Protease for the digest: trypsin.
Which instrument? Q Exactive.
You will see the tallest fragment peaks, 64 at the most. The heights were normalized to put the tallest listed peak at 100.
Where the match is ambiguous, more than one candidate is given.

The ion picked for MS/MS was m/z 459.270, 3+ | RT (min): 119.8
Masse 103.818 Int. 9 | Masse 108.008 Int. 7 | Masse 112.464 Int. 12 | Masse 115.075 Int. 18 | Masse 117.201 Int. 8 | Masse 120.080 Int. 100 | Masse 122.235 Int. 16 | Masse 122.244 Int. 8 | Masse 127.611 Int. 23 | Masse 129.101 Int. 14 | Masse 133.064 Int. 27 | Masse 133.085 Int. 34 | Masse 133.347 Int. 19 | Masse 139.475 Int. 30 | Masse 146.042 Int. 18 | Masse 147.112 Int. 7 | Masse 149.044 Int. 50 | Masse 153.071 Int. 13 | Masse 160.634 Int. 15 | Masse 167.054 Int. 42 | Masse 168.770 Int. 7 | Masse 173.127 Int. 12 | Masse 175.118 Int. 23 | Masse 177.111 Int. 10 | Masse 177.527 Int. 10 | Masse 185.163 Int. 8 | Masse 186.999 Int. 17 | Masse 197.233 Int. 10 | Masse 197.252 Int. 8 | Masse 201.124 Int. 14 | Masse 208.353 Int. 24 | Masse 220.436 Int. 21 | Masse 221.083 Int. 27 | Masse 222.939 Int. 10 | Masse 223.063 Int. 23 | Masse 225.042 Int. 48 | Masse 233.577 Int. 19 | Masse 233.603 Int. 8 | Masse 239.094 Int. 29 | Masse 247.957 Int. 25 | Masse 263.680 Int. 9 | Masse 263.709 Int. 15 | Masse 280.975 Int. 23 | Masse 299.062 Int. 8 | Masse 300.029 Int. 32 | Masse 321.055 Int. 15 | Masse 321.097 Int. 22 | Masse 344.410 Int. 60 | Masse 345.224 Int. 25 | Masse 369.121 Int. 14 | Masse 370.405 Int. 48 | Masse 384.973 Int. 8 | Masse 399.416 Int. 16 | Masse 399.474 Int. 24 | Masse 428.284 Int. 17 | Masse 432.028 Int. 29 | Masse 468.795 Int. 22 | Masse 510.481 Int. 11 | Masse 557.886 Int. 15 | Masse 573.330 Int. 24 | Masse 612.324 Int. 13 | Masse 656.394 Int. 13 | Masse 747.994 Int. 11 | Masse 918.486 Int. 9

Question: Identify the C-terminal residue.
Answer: Residue: arginine (R).

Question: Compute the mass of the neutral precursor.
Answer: M = (m/z − 1.00728) × 3 = 1374.788 Da.

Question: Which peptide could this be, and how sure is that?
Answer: {"KTVVIDFDIGLR": "99%"}

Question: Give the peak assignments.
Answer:
imm F	120.080
y(1)	175.118
y(3)	345.224
b(4)	428.284
y(5)	573.330
b(6)	656.394
b(8)	918.486

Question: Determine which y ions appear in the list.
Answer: y1, y3 and y5.

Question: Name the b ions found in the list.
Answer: b4, b6 and b8.

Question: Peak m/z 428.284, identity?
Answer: m/z 428.284 = b(4); the first 4 residues (KTVV), charge 1+.